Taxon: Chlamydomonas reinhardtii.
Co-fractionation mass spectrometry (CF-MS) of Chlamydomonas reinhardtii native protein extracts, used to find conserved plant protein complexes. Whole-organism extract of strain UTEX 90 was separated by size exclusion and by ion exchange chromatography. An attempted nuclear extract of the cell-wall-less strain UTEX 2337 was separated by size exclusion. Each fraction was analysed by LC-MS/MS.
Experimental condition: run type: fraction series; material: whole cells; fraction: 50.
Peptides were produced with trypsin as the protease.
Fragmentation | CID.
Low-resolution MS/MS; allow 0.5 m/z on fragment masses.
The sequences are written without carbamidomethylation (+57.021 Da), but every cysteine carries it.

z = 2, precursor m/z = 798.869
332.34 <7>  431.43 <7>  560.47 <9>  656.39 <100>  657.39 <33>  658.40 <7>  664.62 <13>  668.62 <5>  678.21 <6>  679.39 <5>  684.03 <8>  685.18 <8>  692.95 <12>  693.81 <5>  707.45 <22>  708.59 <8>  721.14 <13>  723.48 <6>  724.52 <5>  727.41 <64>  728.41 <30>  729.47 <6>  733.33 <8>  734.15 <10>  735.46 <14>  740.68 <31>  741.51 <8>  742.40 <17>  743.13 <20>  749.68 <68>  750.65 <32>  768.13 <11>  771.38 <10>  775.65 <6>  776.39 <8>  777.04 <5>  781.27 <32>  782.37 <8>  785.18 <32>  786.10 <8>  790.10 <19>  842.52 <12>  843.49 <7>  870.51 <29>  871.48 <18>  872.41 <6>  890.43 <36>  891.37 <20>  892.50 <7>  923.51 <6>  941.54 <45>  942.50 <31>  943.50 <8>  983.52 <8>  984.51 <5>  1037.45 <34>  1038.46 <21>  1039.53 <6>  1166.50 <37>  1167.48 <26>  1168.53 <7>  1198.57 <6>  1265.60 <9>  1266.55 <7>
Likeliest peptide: FALVEFYAPWCGH (99%)
Modified residues: only the fixed ones
Molecular formula: C78H101N17O18S
Theoretical neutral mass: 1595.7231 Da
Matched intensity: 56%
Bonds covered: 6 of 12
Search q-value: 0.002
Source protein: Protein disulfide-isomerase (PDI, O48949)
Protein positions: 68-80
Measured neutral mass: 1595.723 Da
Termini: one end was not made by the enzyme
Order taken from the database: F1-L3, P9-H13
What each peak is:
b3: 332.34
b4: 431.43
b5: 560.47
y5: 656.39
y5 isotope: 657.39
b6: 707.45
b6 isotope: 708.59
y6: 727.41
y6 isotope: 728.41
prec-H2O++: 790.10
a7: 842.52
b7: 870.51
b7 isotope: 871.48
y7: 890.43
y7 isotope: 891.37
b8-H2O: 923.51
b8: 941.54
b8 isotope: 942.50
y8: 1037.45
y8 isotope: 1038.46
y9: 1166.50
y9 isotope: 1167.48
y10: 1265.60
y10 isotope: 1266.55